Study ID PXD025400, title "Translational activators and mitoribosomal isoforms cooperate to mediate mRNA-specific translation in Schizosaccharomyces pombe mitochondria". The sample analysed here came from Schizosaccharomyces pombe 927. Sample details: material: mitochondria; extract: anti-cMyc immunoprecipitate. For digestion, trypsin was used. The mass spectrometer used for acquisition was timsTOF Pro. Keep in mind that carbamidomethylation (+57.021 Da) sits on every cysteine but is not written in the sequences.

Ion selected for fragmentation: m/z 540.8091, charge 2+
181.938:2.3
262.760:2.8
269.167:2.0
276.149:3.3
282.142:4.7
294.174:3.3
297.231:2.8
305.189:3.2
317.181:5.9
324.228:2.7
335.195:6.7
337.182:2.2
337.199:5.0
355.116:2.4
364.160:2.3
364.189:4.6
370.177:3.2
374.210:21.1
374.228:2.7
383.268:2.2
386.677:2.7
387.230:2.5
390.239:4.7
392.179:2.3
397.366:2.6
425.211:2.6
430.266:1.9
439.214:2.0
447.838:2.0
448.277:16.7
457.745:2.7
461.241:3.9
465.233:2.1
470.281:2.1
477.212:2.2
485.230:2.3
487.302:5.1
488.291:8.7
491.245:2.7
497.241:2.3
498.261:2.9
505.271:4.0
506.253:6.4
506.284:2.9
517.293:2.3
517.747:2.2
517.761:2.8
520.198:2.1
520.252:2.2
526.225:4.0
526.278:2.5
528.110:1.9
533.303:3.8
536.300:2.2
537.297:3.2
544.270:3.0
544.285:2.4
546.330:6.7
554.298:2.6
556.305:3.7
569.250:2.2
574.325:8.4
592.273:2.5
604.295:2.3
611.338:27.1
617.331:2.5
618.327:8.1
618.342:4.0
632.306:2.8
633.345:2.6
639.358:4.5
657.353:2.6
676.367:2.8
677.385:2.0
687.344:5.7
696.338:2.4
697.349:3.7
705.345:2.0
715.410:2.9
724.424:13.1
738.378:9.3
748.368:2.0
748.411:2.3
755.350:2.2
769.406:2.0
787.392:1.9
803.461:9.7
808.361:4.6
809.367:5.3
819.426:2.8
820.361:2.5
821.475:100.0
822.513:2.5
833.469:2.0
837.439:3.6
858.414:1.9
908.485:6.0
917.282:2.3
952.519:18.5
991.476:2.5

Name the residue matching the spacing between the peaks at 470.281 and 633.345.
Observed 163.064, residue mass 163.063, matched to tyrosine (Y).

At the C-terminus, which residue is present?
K = lysine.

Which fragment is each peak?
  317.181 y3-H2O
  335.195 y3
  364.189 int(YLS)
  374.210 int(PLY)
  390.239 int(LYL)
  430.266 y4-H2O
  448.277 y4
  465.233 int(YLST)
  470.281 b4
  574.325 int(PLYLS)
  611.338 y5
  633.345 b5
  724.424 y6
  803.461 y7-H2O
  821.475 y7
  833.469 b7
  952.519 y8

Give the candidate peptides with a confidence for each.
#1 KMPLYLSTK	almost certain

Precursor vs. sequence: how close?
Calc. m/z 540.8097, error -1.2 ppm.

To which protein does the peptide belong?
Probable isocitrate dehydrogenase [NADP], mitochondrial (idp1, O14254), residues 235 to 243.